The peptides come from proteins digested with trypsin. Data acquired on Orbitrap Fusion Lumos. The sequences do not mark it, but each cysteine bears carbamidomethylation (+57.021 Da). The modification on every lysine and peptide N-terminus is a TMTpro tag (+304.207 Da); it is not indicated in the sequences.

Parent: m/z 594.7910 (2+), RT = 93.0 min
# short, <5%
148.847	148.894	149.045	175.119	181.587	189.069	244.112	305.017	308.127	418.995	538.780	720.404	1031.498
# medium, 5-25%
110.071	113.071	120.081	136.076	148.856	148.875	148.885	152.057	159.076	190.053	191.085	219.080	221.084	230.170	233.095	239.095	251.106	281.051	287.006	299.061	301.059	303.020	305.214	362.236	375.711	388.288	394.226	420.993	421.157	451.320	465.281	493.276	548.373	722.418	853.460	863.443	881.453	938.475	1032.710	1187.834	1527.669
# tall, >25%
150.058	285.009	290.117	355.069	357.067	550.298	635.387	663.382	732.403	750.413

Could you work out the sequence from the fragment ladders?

Precursor record: m/z 594.7910 | charge 2+ | neutral mass 1187.567 Da.

Series: y; read from: C-terminus; start: water plus a proton (19.018):
y1 150.058: +131.040 = M
y2 251.106: +101.048 = T
y3 308.127: +57.021 = G
Taking the last y ion from MH+ leaves 880.45 = a stretch that the mass alone does not identify

b series (read from the N-terminus; start 1.007, a proton):
b1 362.236: +361.229 = G with the terminal +304.21
b2 493.276: +131.040 = M
b3 550.298: +57.022 = G
b4 663.382: +113.084 = L/I
b5 750.413: +87.031 = S
b6 881.453: +131.040 = M
b7 938.475: +57.022 = G
Subtracting water and the last b ion from MH+: 232.09 = perhaps M + T (order unknown)

The match is the peptide GMGLSMGTM. Its calculated mass is 1187.567 Da. The ladders do not distinguish L from I.

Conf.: firm
What each peak is:
m/z 150.06: y1
m/z 159.08: int. GT
m/z 189.07: int. MG
m/z 191.09: int. SM-CO
m/z 219.08: int. SM
m/z 233.10: y2-H2O
m/z 251.11: y2
m/z 290.12: y3-H2O
m/z 305.21: whole tag
m/z 308.13: y3
m/z 362.24: b1
m/z 421.16: y4-H2O
m/z 465.28: a2
m/z 493.28: b2
m/z 550.30: b3
m/z 635.39: a4
m/z 663.38: b4
m/z 722.42: a5
m/z 732.40: b5-H2O
m/z 750.41: b5
m/z 853.46: a6
m/z 863.44: b6-H2O
m/z 881.45: b6
m/z 938.48: b7